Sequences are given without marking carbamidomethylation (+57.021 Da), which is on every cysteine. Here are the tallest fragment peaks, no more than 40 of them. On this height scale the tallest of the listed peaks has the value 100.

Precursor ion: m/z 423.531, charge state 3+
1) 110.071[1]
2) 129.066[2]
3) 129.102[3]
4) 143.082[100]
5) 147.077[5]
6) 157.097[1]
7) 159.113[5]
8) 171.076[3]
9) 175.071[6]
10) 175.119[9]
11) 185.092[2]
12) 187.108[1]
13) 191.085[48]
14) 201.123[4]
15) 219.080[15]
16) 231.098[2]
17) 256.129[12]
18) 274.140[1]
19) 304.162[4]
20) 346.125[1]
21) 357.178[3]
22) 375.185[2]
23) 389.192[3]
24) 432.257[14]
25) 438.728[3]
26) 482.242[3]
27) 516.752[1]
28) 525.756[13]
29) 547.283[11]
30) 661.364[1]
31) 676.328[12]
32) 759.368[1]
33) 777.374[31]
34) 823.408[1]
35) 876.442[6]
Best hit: SMSSVTEDKER
Reliability: 99%
Elemental formula: C49H85N15O22S
Theoretical neutral mass: 1267.5714 Da
Explained intensity: 64%
Cleavages seen: 9 of 10
Species: Homo sapiens
Ions assigned: 147.08 (internal SS-CO), 159.11 (internal SV-CO), 175.07 (internal SS), 175.12 (y(1)+), 187.11 (internal SV), 191.09 (a(2)+), 201.12 (internal VT), 219.08 (b(2)+), 231.10 (internal TE), 256.13 (internal SSV-H2O), 274.14 (internal SSV), 304.16 (y(2)+), 346.13 (internal TED), 375.19 (internal SSVT), 389.19 (y(6)++), 432.26 (y(3)+), 438.73 (y(7)++), 482.24 (y(8)++), 516.75 (y(9)-H2O++), 525.76 (y(9)++), 547.28 (y(4)+), 676.33 (y(5)+), 759.37 (y(6)-H2O+), 777.37 (y(6)+), 876.44 (y(7)+)

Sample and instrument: Sample: Homo sapiens. Protease: trypsin. Dissociation method: HCD.